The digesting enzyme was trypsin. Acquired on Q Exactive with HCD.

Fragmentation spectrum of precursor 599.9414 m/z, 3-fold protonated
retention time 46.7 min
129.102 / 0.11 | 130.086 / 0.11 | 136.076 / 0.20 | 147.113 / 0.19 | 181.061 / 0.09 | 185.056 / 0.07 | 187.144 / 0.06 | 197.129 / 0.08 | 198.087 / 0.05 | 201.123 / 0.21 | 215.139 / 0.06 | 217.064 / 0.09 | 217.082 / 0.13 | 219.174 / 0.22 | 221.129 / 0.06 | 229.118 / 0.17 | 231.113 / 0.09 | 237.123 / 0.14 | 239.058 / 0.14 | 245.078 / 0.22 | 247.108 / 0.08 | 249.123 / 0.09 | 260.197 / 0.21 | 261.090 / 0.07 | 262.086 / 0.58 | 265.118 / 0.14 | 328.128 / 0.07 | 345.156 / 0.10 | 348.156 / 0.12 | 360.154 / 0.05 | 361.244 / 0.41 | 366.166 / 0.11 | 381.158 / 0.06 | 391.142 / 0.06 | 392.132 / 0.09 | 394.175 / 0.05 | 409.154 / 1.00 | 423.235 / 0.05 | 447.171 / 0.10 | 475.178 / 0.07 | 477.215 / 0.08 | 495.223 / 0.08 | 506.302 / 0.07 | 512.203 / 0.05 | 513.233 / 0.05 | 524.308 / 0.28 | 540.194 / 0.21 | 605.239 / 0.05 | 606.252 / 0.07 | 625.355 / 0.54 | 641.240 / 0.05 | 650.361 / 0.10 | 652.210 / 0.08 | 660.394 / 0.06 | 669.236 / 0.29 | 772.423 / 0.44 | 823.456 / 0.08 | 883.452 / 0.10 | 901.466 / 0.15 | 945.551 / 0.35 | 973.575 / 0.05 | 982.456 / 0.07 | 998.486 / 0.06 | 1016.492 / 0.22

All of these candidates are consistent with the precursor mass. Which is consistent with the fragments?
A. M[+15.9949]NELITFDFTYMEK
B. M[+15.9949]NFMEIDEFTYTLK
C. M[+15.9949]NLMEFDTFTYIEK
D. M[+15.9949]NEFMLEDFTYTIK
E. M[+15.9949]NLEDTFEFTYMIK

B; M[+15.9949]NFMEIDEFTYTLK. Matched b and y ions by option: 2 for A, 12 for B, 4 for C, 9 for D and 3 for E.

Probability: 99%
Fragment assignments:
409.15  b3
262.09  b2
625.36  y5
772.42  y6
361.24  y3
669.24  b5
524.31  y4
1016.49  y8
245.08  int. DE
260.20  y2
540.19  b4
201.12  int. ID-CO
136.08  imm. Y
147.11  y1
229.12  int. ID
901.47  y7
265.12  int. TY
237.12  int. TY-CO
217.08  int. DE-CO
348.16  int. TYT-H2O
366.17  int. TYT
130.09  y1-NH3
129.10  y1-H2O
345.16  b3-CH4SO
883.45  y7-H2O
231.11  int. FT-H2O
249.12  int. FT
197.13  int. TL-H2O
652.21  b5-NH3
247.11  int. TY-H2O
506.30  y4-H2O
261.09  int. ME
215.14  int. TL
381.16  a3
221.13  int. FT-CO
998.49  y8-H2O
187.14  int. TL-CO
391.14  b3-H2O
605.24  b5-CH4SO
198.09  b2-CH4SO
513.23  int. FTYT
641.24  a5